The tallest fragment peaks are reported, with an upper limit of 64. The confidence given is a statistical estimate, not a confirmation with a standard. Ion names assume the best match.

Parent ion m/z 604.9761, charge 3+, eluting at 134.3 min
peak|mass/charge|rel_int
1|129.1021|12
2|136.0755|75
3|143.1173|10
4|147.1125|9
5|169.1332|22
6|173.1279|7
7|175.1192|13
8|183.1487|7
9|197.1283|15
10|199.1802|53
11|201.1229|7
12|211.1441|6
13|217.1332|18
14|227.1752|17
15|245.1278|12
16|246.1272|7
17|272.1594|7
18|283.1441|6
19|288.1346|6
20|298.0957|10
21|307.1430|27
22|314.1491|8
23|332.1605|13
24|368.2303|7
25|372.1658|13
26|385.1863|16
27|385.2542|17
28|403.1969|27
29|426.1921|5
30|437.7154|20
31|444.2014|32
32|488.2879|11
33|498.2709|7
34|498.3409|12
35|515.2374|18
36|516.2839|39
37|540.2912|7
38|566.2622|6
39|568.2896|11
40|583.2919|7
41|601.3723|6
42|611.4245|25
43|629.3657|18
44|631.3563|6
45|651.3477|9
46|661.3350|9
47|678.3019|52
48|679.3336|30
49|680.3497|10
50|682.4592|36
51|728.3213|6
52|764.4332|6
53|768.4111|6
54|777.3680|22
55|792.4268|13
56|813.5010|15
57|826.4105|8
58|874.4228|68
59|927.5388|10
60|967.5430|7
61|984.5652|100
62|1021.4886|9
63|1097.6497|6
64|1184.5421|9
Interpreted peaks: 136.0755 is Imm-Y, 874.4228 is y7, 678.3019 is y5, 516.2839 is b5, 444.2014 is y3, 403.1969 is int(PFSA), 307.1430 is y2, 777.3680 is y6, 437.7154 is y7++, 515.2374 is y4, 629.3657 is b6, 372.1658 is int(YAH), 332.1605 is int(PFS), 792.4268 is b7, 129.1021 is y1-H2O, 568.2896 is int(PVYAH), 488.2879 is a5, 147.1125 is y1, 1021.4886 is y8, 314.1491 is int(PFS-H2O), 183.1487 is a2, 272.1594 is int(SAI), 498.2709 is b5-H2O, 728.3213 is int(PVYAHC(+57.02)), 764.4332 is a7, 601.3723 is a6, 211.1441 is b2, 426.1921 is y3-H2O
Best hit: IPFSAIYFPVYAHC(+57.02)K
Posterior probability: 99%
Mods: carbamidomethylation on C14
Error: -0.2 ppm
Backbone bonds with an ion: 11 of 14
Protein: Electrogenic aspartate/glutamate antiporter SLC25A12, mitochondrial (Slc25a12, Q8BH59)
Location: 492-506
Protein's organism: Mus musculus
Cleavage: one end was not made by the enzyme
Stretches of unproven order: I1-P2, F3-A5

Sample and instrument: The sample was obtained from Mus musculus. Conditions of this sample: genotype: wild type. Proteolytic enzyme: trypsin. Mass spectrometer: Q Exactive Plus. Fragmentation method: HCD.